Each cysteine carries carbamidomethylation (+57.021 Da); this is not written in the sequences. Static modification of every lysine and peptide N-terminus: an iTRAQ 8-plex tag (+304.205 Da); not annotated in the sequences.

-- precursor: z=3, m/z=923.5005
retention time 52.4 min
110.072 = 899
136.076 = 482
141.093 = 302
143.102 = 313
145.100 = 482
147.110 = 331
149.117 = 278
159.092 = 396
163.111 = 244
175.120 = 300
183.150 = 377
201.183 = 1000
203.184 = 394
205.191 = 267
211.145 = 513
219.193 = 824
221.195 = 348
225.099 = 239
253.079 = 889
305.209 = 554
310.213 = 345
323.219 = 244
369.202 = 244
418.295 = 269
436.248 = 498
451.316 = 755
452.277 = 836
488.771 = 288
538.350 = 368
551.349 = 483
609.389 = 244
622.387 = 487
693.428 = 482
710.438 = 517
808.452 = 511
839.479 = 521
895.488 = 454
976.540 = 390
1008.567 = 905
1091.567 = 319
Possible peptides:
* FVAAN[+0.9840]SLPLVVDFNHETASK, 99%
Explained intensity: 50% | Measured neutral mass: 2767.480 Da | Order not fixed by the main ion series: P8-N14
Matched peaks: 110.072 (imm(H)) | 183.150 (internal LP-28) | 211.145 (internal LP) | 310.213 (internal PLV) | 451.316 (y1) | 452.277 (b1) | 488.771 (y6^2) | 538.350 (y2) | 551.349 (b2) | 609.389 (y3) | 622.387 (b3) | 693.428 (b4) | 710.438 (y4) | 808.452 (b5) | 839.479 (y5) | 895.488 (b6) | 976.540 (y6) | 1008.567 (b7)

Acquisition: The sample analysed here came from Penaeus vannamei. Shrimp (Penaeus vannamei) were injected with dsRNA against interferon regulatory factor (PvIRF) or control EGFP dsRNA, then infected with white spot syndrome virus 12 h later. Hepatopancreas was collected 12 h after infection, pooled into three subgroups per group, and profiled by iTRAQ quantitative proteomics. Recorded for this sample: material: hepatopancreas; treatment: white spot syndrome virus infection; time: 12 h post infection. Peptides were produced with trypsin as the protease. MS used: Q Exactive HF.